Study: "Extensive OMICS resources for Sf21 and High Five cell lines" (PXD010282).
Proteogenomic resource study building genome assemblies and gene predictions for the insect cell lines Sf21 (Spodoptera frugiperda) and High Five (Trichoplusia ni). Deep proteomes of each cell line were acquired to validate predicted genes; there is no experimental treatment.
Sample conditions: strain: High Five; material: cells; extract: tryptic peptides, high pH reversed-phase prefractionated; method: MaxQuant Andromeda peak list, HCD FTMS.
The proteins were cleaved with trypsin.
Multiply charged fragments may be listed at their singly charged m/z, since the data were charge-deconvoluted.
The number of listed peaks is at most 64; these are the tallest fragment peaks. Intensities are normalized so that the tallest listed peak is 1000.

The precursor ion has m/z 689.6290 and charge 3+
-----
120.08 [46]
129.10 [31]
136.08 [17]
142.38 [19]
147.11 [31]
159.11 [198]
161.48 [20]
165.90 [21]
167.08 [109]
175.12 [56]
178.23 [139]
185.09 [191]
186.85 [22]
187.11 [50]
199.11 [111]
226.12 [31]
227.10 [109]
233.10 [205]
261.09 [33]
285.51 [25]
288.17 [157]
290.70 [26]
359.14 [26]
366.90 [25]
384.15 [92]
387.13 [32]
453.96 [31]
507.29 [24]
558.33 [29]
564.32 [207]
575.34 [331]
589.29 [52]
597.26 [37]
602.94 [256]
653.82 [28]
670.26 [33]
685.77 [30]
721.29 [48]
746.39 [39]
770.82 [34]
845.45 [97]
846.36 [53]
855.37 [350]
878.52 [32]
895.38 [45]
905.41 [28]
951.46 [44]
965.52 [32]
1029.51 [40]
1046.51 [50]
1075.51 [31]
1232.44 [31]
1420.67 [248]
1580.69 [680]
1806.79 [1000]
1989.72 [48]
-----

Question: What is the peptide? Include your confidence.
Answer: EMPEC[+57.0215]NENEMLDFPRR
How sure: secure, 99%

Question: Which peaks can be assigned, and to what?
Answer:
1806.79,y14
1580.69,y12
855.37,y13^2+
575.34,y4
602.94,y14^3+
1420.67,y11
233.10,a2
288.17,y4^2+
199.11,internal PE-28
227.10,internal PE
175.12,y1
846.36,y13-18^2+
589.29,y9^2+
1046.51,y8-17
120.08,imm(F)
895.38,y14-17^2+
261.09,b2
387.13,internal PEC[+57.0215]
653.82,y10^2+